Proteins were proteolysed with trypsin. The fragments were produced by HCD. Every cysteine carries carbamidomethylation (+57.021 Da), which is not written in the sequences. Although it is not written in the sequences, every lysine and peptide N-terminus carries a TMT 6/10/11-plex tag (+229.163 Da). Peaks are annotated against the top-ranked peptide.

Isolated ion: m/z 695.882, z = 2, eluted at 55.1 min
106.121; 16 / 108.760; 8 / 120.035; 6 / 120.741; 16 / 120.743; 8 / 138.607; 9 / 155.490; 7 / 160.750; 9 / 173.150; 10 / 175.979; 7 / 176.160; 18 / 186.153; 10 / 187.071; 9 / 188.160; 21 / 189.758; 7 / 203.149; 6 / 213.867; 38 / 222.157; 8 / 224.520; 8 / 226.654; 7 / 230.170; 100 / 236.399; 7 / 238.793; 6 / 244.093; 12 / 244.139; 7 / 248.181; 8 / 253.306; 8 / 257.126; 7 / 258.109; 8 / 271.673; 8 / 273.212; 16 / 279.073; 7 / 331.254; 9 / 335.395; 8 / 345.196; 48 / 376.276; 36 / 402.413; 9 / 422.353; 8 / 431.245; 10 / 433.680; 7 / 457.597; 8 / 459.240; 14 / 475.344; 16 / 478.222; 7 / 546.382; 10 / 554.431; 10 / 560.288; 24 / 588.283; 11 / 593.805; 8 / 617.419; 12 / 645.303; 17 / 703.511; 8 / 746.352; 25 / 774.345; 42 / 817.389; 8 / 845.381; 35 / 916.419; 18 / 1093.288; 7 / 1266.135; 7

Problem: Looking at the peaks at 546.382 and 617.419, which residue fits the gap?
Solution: The step is 71.037; alanine (A) has residue mass 71.037 and matches it.

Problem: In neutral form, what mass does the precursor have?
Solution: 1389.749 Da, found by subtracting 1.00728 from the m/z and multiplying the difference by 2.

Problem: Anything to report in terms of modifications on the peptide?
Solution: No modification to report.

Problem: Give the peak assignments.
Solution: 230.170 is intact tag; 258.109 is internal-GEA; 345.196 is b_1; 376.276 is y_1; 431.245 is a_2; 459.240 is b_2; 475.344 is y_2; 546.382 is y_3; 560.288 is a_3; 588.283 is b_3; 617.419 is y_4; 645.303 is b_4; 746.352 is a_5; 774.345 is b_5; 817.389 is a_6; 845.381 is b_6; 916.419 is b_7

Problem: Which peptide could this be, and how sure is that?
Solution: DNEGEAAVK - 99%

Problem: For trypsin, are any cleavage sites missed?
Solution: Missed cleavages: none.

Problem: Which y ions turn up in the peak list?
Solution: y1, y2, y3 and y4.

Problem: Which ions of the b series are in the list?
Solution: b1, b2, b3, b4, b5, b6 and b7.

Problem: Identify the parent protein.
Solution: RH46018p (Ar2, Q8SXE8), residues 27 to 35.